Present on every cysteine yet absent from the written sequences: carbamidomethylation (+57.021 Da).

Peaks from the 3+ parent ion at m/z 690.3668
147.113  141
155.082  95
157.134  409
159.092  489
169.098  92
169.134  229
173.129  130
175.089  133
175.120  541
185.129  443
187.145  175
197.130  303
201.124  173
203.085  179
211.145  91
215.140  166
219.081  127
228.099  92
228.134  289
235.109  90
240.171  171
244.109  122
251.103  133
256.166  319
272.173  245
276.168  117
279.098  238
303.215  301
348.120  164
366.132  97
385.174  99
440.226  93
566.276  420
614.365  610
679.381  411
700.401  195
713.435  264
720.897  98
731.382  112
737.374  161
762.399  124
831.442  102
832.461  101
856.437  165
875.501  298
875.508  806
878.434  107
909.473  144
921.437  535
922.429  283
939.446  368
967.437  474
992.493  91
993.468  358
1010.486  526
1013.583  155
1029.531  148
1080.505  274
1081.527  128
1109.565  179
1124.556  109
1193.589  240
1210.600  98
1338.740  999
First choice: ALAMGWTPDLSNVVPVDKR
Reliability: probable, 90%
Other contenders: none in contention
Mods: none
Error: +0.5 ppm
Share of listed intensity explained: 29%
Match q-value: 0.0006
From protein: Formate-dependent uric acid utilization protein AegA (aegA, A0A7H8UFA5)
Protein positions: 310-328
Taxon: Enterobacter cloacae
Residues whose order the peaks leave open: A1-L2, M4-T7, P8-L10, S11-V13, P15-D17
What each peak is:
a2: 157.134
immonium W: 159.092
y1: 175.120
b2: 185.129
b3: 256.166
y2: 303.215
y5: 614.365
y6: 713.435
y9: 1013.583
y12: 1338.740

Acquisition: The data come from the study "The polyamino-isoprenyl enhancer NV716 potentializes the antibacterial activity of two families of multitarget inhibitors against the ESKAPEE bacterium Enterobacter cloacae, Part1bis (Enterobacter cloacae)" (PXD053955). Sample origin: Enterobacter cloacae. Sample conditions: strain: ATCC 23355; material: cell lysate; extract: streptavidin enrichment of click-labelled proteins. Proteins were proteolysed with trypsin. Acquisition instrument: Q Exactive Plus. Processing: isotope clusters collapsed and converted to charge 1; other peaks left as measured.